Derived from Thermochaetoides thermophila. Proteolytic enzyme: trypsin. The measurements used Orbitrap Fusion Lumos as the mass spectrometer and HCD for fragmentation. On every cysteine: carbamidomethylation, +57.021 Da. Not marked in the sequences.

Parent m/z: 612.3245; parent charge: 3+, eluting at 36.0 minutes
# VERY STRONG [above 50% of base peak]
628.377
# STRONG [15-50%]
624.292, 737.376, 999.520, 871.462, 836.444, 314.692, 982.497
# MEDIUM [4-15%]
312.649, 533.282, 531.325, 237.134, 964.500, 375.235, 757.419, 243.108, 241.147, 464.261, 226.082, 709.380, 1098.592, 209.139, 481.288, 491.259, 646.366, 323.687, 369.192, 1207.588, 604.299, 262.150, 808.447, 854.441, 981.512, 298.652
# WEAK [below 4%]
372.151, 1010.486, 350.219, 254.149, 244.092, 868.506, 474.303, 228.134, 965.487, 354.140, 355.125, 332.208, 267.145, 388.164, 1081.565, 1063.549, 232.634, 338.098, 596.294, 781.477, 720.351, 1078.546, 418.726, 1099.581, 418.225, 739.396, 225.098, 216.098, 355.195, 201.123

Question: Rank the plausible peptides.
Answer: HVLNCLVQNEPGVLSR, probability 99%

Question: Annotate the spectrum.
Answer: 201.123 = int. LS | 209.139 = a2 | 216.098 = int. NE-CO | 226.082 = int. NE-H2O | 228.134 = int. LN | 232.634 = b4 2+ | 237.134 = b2 | 243.108 = int. QN | 244.092 = int. NE | 254.149 = int. PGV | 262.150 = y2 | 312.649 = b5 2+ | 314.692 = y6 2+ | 332.208 = b3-H2O | 350.219 = b3 | 354.140 = int. QNE-H2O | 369.192 = b6 2+ | 372.151 = int. QNE | 375.235 = y3 | 388.164 = int. LNC | 418.726 = b7 2+ | 464.261 = b4 | 474.303 = y4 | 491.259 = y9-H2O 2+ | 531.325 = y5 | 596.294 = a5 | 604.299 = b10 2+ | 624.292 = b5 | 628.377 = y6 | 709.380 = a6 | 720.351 = b6-NH3 | 737.376 = b6 | 757.419 = y7 | 808.447 = a7 | 836.444 = b7 | 854.441 = y8-NH3 | 871.462 = y8 | 964.500 = b8 | 981.512 = y9-H2O | 982.497 = y9-NH3 | 999.520 = y9 | 1078.546 = b9 | 1081.565 = y10-NH3 | 1098.592 = y10 | 1207.588 = b10

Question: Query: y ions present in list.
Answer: y2, y3, y4, y5, y6, y7, y8, y9 and y10.

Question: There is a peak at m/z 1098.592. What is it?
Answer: At m/z 1098.592: y10, corresponding to the last 10 residues (VQNEPGVLSR), charge 1+.

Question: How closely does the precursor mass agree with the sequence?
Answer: The calculated m/z is 612.3246, so the error is -0.2 ppm.